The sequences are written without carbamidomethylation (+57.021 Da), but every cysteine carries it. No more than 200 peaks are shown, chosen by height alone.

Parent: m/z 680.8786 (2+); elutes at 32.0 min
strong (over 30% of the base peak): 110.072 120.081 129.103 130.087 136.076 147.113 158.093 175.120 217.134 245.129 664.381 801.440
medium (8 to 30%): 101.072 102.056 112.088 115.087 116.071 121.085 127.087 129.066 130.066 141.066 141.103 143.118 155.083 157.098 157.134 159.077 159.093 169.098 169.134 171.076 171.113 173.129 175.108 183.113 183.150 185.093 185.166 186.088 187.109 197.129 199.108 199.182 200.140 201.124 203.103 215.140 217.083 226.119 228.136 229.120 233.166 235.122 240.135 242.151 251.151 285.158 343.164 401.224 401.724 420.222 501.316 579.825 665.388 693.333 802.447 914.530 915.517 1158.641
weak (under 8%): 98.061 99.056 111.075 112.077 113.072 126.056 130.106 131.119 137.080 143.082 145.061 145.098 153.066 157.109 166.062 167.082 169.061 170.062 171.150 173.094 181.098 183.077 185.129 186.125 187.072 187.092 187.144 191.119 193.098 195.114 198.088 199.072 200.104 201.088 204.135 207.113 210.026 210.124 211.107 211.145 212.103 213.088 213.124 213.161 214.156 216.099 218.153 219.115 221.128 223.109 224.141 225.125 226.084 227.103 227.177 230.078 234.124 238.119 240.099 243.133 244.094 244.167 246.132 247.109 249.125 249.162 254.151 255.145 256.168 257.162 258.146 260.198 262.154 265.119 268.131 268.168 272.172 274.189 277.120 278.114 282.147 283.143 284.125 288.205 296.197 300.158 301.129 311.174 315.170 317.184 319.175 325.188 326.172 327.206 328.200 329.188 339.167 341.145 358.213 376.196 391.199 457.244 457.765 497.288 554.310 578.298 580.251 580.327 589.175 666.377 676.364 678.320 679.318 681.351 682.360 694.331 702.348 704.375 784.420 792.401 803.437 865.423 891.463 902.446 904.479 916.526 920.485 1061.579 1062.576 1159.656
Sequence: TTPFLHYNLVR
Assignment confidence: 99%
Calculated mass: 1359.7299 Da
Mass error: +9.3 ppm
Intensity explained: 31%
Bond coverage: 8 of 10
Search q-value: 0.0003
Protein match: Retinoic acid receptor responder 1 (RARRES1, A0A286X812)
Protein positions: 111-121
Species: Cavia porcellus
Neutral mass: 1359.743 Da
Residues whose order the peaks leave open: N8-L9
Fragment annotation: 120.081 -> immonium F, 175.120 -> y1, 110.072 -> immonium H, 136.076 -> immonium Y, 801.440 -> y6, 158.093 -> y1-NH3, 664.381 -> y5, 401.224 -> y6²⁺, 914.530 -> y7, 802.447 -> y6+i, 112.088 -> immonium R-NH3, 665.388 -> y5+i, 579.825 -> y9²⁺, 175.108 -> a2, 1158.641 -> y9, 203.103 -> b2, 185.093 -> b2-H2O, 401.724 -> y6²⁺+i, 501.316 -> y4, 121.085 -> immonium F+i, 300.158 -> b3, 457.765 -> y7²⁺, 580.327 -> y9²⁺+i, 358.213 -> int(PFL), 784.420 -> y6-NH3, 274.189 -> y2, 282.147 -> b3-H2O, 257.162 -> y2-NH3, 137.080 -> immonium Y+i, 157.109 -> y1-H2O, 111.075 -> immonium H+i, 391.199 -> int(YNL), 327.206 -> int(NLV)

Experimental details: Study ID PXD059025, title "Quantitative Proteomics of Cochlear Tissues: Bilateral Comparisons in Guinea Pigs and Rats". The study covers Rattus norvegicus and Cavia porcellus. The protein sample was treated with trypsin for digestion. Note that the data were acquired on Q Exactive with HCD fragmentation.